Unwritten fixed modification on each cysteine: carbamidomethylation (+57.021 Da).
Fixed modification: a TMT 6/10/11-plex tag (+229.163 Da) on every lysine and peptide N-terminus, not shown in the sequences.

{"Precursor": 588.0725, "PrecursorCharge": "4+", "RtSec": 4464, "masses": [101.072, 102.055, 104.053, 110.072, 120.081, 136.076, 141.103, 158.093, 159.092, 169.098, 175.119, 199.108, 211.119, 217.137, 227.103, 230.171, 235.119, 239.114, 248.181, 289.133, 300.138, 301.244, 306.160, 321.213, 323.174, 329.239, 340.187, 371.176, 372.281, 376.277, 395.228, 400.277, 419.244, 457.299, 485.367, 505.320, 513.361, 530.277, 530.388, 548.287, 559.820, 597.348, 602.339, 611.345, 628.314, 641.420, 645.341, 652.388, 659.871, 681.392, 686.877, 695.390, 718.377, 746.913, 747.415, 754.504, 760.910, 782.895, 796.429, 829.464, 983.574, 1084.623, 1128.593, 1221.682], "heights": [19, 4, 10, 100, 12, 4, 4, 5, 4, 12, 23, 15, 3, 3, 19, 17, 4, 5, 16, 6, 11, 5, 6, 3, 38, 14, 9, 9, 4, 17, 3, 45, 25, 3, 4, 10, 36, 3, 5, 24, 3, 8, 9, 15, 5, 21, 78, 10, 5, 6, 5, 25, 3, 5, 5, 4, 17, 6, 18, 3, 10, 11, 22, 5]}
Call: VAIQLNDTHPAMAIPELMR (prob. 0.99)
Theoretical neutral mass: 2348.2547 Da; Error: +2.6 ppm; Matched intensity: 85%; Backbone bonds with an ion: 17 of 18; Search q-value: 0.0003; Stretches of unproven order: N6-D7
Marked peaks: imm(Q) at 101.072 | imm(E) at 102.055 | imm(M) at 104.053 | imm(H) at 110.072 | int. PA-CO at 141.103 | y1-NH3 at 158.093 | int. PA at 169.098 | y1 at 175.119 | int. PE-CO at 199.108 | int. TH-CO at 211.119 | int. PE at 227.103 | cleaved tag at 230.171 | int. HP at 235.119 | int. TH at 239.114 | y2-NH3 at 289.133 | int. PAM at 300.138 | a1 at 301.244 | y2 at 306.160 | y5(2+) at 323.174 | b1 at 329.239 | int. IPE at 340.187 | int. PAMA at 371.176 | a2 at 372.281 | b2 at 400.277 | y3 at 419.244 | a3 at 485.367 | b3 at 513.361 | y4-H2O at 530.277 | y4 at 548.287 | b9-H2O(2+) at 602.339 | b9(2+) at 611.345 | y5-NH3 at 628.314 | b4 at 641.420 | y5 at 645.341 | b10(2+) at 659.871 | b11-NH3(2+) at 686.877 | b11(2+) at 695.390 | b5 at 754.504 | b12(2+) at 760.910 | b13(2+) at 796.429 | y7 at 829.464 | b7 at 983.574 | b8 at 1084.623 | y10 at 1128.593 | b9 at 1221.682

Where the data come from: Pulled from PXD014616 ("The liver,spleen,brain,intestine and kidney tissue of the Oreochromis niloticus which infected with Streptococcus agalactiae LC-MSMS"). Sampled organism(s): Oreochromis niloticus niloticus. Experimental condition: fraction: 5. Digestion protease: trypsin. Instrument: Q Exactive, HCD.